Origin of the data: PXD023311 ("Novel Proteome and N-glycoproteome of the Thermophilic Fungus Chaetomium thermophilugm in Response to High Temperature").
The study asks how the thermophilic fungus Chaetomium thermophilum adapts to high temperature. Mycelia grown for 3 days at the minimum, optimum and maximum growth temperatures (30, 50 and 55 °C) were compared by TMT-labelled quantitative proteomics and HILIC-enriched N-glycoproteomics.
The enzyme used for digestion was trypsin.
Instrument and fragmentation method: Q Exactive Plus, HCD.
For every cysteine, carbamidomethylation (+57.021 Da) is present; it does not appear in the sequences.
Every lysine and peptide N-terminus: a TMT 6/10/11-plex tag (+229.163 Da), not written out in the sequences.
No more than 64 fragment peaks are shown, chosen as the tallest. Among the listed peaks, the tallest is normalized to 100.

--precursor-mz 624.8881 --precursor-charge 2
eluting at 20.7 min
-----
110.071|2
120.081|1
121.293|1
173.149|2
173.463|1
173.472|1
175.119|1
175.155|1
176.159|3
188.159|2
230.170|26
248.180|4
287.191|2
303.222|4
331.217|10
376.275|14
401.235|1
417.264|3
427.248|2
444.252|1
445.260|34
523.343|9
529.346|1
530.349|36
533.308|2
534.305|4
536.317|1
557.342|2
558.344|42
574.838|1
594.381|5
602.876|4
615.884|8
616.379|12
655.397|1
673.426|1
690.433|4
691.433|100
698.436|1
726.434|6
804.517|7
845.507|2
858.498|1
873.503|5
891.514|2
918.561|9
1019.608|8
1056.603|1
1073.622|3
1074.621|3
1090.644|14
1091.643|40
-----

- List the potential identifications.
  TNIPAFK (confident)

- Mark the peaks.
  imm F	120.081
tag ion	230.170
a1	303.222
b1	331.217
y1	376.275
a2	417.264
b2-H2O	427.248
b2	445.260
y2	523.343
a3	530.349
b3	558.344
y3	594.381
parent-H2O(2+)	615.884
parent-NH3(2+)	616.379
b4	655.397
y4-H2O	673.426
y4	691.433
a5	698.436
b5	726.434
y5	804.517
a6	845.507
b6	873.503
y6	918.561

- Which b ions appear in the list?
  b1, b2, b3, b4, b5 and b6.